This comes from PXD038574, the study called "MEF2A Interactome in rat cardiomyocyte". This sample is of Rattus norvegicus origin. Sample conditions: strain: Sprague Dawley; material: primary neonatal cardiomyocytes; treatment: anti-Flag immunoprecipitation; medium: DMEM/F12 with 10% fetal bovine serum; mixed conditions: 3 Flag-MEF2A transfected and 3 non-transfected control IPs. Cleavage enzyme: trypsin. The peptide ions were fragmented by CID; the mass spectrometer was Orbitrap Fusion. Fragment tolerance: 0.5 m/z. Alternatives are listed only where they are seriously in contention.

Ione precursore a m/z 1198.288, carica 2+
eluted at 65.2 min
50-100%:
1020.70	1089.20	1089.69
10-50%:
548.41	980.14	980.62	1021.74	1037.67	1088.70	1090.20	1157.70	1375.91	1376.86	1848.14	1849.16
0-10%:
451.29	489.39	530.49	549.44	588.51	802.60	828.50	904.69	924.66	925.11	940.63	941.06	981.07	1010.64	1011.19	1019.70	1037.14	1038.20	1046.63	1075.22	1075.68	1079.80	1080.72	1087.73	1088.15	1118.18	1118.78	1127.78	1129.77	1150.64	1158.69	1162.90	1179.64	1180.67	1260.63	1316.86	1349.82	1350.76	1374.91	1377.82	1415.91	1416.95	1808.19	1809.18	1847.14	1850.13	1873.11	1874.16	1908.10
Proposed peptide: (itraq8)-ALVK(itraq8)PQAVK(itraq8)PK(itraq8), probability 0.99
Modified residues: an iTRAQ 8-plex tag on the N-terminus, an iTRAQ 8-plex tag on K4, an iTRAQ 8-plex tag on K9 and an iTRAQ 8-plex tag on K11; Chemical formula: C83[13C]28H195N27[15N]4O25; Intensity explained: 41%; Neutral mass: 2394.561 Da
Matched peaks: y(1) at 451.29, b(2) at 489.39, y(2) at 548.41, y(2) M+1 at 549.44, b(3) at 588.51, y(8)(2+) at 904.69, b(9)(2+) at 924.66, y(3) at 980.62, y(10)(2+) at 1010.64, b(4) at 1020.70, b(4) M+1 at 1021.74, y(4) at 1079.80, y(5) at 1150.64, b(7) at 1316.86, y(7) at 1375.91, y(7) M+1 at 1376.86, b(8) at 1415.91, b(8) M+1 at 1416.95, y(8) at 1808.19, y(8) M+1 at 1809.18, b(9) at 1848.14, b(9) M+1 at 1849.16